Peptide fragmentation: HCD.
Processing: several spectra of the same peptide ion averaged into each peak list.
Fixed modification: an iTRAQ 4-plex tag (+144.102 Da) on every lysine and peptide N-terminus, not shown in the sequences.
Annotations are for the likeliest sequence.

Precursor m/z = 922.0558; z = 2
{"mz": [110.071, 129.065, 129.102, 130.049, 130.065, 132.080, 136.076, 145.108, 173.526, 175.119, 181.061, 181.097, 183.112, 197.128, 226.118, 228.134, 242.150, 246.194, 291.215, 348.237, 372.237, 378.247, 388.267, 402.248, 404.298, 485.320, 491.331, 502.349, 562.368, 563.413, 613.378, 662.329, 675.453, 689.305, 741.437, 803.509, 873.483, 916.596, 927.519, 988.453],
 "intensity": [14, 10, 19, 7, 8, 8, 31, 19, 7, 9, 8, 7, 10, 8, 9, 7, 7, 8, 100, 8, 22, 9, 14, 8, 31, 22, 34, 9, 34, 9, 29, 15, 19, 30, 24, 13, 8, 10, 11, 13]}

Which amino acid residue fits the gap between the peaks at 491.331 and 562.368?
Gap of 71.037 observed, consistent with residue mass 71.037 for alanine (A).

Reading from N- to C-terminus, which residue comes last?
Lysine, K.

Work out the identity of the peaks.
291.215 [y1 +K], 404.298 [y2 +I], 491.331 [y3 +S], 562.368 [y4 +A], 675.453 [y5 +L], 803.509 [y6 +Q], 916.596 [y7 +L], 372.237 [b2 +VQ], 485.320 [b3 +I], 613.378 [b4 +Q], 741.437 [b5 +Q], 927.519 [b6 +W], 242.150 [QI internal], 145.108 [whole tag]

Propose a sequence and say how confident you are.
VQIQQWLQLASIK
Estimated confidence: 99%

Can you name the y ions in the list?
y1, y2, y3, y4, y5, y6 and y7.

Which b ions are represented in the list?
b2, b3, b4, b5 and b6.

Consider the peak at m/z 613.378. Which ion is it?
Peak at m/z 613.378, assigned b4: the first 4 residues (VQIQ), charge 1+.